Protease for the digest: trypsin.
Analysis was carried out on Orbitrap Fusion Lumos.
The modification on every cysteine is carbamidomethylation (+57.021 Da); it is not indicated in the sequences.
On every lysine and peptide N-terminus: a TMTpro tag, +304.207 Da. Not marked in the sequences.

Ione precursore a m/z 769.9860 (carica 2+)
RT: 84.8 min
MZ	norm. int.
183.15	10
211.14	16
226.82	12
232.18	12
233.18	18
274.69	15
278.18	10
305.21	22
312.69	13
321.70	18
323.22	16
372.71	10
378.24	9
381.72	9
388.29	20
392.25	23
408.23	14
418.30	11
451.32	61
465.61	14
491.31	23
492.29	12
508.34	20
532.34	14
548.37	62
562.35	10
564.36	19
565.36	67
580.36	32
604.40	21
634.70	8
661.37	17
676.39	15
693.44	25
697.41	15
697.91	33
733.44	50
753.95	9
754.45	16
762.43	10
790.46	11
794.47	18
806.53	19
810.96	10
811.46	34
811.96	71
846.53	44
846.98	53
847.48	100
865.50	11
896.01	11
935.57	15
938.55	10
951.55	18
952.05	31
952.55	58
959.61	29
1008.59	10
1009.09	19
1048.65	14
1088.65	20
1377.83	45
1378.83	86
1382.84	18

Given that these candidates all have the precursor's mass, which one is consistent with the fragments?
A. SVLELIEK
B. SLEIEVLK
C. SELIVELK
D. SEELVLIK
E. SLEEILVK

A, namely SVLELIEK. Ion types: b and y; matched: 13 for A, 3 for B, 5 for C, 3 for D and 3 for E.

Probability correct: 99%
Annotated peaks:
- y1, 451.32
- y2, 580.36
- y3, 693.44
- y4, 806.53
- y5, 935.57
- y6, 1048.65
- b1, 392.25
- b2, 491.31
- b3, 604.40
- b4, 733.44
- b5, 846.53
- b6, 959.61
- b7, 1088.65
- y2-H2O, 562.35
- y7-H2O^2, 565.36
- intact tag, 305.21
Apparently also in the isolation window: GAVETAEKLDAPLIVVATQGGK (4+), giving y2 508.34, b3 532.34, b5 762.43, y5 794.47, y6 865.50